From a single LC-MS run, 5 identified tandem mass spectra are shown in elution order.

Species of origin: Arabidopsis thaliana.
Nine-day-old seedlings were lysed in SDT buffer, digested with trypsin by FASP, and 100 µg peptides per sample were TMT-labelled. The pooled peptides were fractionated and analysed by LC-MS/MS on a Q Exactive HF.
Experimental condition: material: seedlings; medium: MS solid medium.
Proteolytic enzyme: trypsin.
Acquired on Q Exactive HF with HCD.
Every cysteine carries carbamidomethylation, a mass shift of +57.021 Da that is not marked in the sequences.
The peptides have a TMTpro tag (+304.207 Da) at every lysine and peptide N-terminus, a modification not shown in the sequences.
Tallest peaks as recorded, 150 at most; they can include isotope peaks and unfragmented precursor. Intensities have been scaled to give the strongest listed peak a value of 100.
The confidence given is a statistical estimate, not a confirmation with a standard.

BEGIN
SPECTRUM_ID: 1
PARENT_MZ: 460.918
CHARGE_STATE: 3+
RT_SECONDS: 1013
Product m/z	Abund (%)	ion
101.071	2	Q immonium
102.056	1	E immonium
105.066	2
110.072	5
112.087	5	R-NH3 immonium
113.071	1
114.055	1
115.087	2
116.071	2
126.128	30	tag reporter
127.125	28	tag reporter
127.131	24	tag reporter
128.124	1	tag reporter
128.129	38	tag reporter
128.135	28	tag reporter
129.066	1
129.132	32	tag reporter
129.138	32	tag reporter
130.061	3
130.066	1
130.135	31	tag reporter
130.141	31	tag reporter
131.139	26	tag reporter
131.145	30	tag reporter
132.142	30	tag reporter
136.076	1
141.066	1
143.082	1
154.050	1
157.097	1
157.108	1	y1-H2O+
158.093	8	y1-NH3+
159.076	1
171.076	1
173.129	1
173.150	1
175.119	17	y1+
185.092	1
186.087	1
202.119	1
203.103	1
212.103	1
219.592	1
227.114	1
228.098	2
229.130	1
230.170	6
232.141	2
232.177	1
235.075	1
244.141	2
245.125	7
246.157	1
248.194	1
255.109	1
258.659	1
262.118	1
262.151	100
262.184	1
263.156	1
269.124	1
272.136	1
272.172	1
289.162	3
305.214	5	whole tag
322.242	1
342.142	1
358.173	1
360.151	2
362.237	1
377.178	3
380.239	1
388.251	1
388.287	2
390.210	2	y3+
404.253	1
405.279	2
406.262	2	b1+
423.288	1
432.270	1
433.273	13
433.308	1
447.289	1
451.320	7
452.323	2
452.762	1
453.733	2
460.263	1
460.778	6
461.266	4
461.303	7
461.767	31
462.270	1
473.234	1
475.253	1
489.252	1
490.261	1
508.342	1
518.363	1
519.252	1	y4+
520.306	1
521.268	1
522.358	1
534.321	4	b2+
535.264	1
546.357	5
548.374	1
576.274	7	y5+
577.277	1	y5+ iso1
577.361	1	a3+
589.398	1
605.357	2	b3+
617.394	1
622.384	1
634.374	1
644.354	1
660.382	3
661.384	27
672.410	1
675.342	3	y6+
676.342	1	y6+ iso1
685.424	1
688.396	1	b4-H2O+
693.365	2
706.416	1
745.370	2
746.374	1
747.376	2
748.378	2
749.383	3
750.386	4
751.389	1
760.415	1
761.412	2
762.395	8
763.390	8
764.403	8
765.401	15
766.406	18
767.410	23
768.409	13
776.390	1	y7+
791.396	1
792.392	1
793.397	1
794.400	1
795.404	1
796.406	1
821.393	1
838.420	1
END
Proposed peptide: TQATVGESQR (90%)

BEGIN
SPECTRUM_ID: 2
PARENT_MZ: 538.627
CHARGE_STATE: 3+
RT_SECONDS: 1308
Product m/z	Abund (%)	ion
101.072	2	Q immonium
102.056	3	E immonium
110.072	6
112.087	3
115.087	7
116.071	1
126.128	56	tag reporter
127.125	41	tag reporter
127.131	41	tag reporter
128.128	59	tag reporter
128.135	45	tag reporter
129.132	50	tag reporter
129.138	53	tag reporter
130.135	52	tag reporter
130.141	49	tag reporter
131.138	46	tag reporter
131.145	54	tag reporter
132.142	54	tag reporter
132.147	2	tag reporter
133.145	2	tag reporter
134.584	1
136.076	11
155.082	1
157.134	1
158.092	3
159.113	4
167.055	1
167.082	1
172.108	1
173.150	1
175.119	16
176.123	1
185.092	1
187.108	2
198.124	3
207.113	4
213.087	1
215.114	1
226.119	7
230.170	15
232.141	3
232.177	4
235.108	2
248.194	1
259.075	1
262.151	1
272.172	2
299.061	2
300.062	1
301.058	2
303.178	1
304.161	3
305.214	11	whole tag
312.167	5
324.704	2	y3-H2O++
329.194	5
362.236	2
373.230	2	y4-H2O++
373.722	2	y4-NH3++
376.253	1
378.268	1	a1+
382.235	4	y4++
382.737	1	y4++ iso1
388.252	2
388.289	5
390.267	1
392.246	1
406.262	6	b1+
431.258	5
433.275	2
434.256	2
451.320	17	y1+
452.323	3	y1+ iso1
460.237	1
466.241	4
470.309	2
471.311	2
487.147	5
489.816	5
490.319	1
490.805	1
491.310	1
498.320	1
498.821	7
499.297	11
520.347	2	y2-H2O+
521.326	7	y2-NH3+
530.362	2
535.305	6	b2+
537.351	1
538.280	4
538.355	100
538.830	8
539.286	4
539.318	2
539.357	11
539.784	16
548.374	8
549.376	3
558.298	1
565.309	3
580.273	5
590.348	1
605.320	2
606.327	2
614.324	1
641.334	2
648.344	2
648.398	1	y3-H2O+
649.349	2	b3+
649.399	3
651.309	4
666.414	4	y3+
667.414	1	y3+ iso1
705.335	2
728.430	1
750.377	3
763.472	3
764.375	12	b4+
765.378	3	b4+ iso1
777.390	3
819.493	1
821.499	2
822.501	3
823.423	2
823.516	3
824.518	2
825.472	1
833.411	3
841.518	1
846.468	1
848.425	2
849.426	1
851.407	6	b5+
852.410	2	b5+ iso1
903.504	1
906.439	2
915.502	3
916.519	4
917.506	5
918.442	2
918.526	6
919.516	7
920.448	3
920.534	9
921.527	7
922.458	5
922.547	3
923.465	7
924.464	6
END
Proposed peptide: TENDSPQSK (99%)

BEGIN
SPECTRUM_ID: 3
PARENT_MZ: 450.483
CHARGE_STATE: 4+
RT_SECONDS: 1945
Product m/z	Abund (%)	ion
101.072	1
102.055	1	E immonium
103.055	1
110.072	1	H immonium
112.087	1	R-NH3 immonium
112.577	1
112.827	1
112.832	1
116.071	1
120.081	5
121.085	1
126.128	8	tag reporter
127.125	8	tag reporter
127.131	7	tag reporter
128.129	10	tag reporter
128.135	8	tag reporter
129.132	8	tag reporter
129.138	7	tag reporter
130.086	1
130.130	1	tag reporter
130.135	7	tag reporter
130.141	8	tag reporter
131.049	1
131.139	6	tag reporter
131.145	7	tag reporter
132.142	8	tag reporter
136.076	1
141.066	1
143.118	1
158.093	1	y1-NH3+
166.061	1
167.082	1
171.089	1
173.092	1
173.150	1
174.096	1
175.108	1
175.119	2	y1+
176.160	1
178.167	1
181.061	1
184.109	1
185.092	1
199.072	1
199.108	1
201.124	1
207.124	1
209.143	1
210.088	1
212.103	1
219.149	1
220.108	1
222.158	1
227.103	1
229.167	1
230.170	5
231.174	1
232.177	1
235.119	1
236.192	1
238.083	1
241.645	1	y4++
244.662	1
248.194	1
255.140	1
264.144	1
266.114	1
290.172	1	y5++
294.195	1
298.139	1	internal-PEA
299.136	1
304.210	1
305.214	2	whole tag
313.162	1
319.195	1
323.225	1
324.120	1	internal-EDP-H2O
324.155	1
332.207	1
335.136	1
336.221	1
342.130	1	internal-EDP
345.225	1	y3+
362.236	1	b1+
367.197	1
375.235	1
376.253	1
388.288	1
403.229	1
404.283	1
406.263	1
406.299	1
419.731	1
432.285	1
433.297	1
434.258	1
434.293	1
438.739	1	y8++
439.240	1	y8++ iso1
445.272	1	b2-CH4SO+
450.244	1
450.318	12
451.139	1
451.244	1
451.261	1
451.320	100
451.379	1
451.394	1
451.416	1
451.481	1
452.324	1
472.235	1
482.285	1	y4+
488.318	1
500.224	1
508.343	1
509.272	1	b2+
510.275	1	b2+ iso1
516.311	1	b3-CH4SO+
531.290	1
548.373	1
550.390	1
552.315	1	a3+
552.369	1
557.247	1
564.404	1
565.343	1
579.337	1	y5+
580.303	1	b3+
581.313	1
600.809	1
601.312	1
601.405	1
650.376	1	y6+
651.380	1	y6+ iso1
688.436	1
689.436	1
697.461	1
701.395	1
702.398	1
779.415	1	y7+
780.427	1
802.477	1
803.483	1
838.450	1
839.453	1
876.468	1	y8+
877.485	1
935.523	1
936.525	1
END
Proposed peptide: GM[Oxidation]AVEDPEAPHGLR (99%)

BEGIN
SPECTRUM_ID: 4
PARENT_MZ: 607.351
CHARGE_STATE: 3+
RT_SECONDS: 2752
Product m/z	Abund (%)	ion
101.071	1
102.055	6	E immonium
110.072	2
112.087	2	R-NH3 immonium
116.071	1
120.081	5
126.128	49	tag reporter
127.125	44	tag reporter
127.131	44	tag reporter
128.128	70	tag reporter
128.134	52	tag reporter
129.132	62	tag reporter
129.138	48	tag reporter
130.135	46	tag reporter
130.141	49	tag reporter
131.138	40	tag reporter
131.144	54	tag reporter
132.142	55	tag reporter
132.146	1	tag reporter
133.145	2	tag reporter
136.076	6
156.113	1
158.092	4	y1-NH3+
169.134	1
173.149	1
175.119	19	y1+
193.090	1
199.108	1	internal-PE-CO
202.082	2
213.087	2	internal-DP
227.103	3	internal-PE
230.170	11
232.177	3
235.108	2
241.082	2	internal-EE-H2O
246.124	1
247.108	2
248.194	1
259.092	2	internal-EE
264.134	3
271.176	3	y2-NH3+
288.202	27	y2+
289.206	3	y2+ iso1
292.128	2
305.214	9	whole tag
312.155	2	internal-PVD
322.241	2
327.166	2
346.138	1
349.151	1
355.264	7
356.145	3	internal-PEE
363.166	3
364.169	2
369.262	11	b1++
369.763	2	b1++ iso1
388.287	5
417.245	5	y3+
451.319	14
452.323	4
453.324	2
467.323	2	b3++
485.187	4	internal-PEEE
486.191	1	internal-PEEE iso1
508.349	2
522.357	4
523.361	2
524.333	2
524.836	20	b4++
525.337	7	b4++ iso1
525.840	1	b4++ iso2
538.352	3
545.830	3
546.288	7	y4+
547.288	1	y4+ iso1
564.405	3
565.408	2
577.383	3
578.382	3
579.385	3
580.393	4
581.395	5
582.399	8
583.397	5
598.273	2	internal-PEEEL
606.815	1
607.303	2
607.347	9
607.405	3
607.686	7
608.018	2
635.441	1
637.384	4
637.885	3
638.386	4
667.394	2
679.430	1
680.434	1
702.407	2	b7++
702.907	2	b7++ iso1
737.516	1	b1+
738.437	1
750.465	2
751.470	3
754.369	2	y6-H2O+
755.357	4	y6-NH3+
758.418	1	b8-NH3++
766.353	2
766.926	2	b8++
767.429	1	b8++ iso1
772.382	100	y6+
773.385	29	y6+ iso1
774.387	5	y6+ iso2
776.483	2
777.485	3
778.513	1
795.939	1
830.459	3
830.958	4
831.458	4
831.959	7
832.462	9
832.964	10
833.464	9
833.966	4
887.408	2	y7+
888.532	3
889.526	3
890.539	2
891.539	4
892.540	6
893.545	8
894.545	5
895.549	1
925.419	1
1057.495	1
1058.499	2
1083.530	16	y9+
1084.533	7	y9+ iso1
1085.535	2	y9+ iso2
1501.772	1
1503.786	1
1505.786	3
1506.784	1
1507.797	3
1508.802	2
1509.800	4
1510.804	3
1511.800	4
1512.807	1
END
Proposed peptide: KPVDPEEELR (99%)

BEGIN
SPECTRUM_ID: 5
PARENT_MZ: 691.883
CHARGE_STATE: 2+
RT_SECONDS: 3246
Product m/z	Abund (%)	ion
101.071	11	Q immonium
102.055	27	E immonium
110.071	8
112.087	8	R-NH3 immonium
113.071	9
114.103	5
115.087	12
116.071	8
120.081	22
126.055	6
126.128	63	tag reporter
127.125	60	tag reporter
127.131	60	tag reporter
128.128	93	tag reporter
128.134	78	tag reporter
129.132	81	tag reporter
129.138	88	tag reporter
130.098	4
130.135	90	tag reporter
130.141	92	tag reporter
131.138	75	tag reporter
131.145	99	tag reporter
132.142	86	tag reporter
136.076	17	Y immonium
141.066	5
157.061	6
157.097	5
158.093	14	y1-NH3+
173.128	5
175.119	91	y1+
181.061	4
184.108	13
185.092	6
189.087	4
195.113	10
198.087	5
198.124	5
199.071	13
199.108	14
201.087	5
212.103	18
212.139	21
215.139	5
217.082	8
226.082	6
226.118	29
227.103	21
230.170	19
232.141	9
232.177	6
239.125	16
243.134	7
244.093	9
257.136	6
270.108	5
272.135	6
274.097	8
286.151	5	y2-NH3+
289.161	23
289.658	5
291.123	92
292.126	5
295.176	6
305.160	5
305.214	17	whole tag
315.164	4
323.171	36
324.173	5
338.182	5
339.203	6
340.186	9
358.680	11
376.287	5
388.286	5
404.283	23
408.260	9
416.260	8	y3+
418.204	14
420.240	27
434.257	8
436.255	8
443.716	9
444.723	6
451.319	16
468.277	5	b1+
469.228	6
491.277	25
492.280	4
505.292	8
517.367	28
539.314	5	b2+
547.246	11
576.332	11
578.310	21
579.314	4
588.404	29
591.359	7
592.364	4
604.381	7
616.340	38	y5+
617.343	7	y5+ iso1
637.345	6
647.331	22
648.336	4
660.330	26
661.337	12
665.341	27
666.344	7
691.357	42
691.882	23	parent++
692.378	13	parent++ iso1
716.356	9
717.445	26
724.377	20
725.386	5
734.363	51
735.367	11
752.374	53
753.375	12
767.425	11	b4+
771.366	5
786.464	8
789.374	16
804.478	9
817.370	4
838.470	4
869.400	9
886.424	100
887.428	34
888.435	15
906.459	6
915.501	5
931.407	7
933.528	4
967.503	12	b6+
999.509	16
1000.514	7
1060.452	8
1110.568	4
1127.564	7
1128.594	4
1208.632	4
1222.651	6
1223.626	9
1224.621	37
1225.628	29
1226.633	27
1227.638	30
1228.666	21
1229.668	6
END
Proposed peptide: YALDAEIQR (90%)